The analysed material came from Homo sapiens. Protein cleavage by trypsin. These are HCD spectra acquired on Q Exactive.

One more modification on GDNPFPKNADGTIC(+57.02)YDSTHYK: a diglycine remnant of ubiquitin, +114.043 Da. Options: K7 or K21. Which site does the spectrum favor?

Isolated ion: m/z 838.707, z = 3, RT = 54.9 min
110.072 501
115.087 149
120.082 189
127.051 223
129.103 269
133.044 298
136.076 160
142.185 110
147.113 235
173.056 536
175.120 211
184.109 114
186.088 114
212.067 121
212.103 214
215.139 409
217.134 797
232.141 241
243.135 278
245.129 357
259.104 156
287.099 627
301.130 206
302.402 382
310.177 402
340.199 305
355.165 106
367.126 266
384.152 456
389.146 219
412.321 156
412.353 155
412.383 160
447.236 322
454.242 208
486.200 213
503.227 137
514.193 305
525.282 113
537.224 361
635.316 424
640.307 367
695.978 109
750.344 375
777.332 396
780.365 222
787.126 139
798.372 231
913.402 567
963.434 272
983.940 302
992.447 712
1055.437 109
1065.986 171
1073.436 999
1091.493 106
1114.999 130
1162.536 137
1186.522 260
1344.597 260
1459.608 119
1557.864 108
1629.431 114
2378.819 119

Compatible with y5 at 635.316, y7 at 913.402 and y8 at 1073.436: K7. Not compatible: K21. Site assignment: K7 (GDNPFPK(+114.04)NADGTIC(+57.02)YDSTHYK).

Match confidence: 99%
Explained peaks: y8 at 1073.436, internal-PF-CO at 217.134, y16^2 at 992.447, b3 at 287.099, y7 at 913.402, b2 at 173.056, imm(H) at 110.072, b4 at 384.152, y5 at 635.316, internal-TI at 215.139, y2 at 310.177, y6 at 750.344, internal-PK(+114.04)NAD at 640.307, y8^2 at 537.224, internal-PF at 245.129, y3 at 447.236, b5-NH3 at 514.193, internal-PK(+114.04) at 340.199, y16-NH3^2 at 983.940, imm(C(cam)) at 133.044, y1-H2O at 129.103, b4-NH3 at 367.126, y9 at 1186.522, y11 at 1344.597, y1 at 147.113, internal-NP at 212.103, internal-PK(+114.04)N at 454.242, internal-HY at 301.130, imm(F) at 120.082, y17^2 at 1065.986, imm(Y) at 136.076, a3 at 259.104, y19-H2O^2 at 1162.536, y12 at 1459.608, internal-NA at 186.088, internal-NP-CO at 184.109, internal-PK(+114.04)NA at 525.282, y8-H2O at 1055.437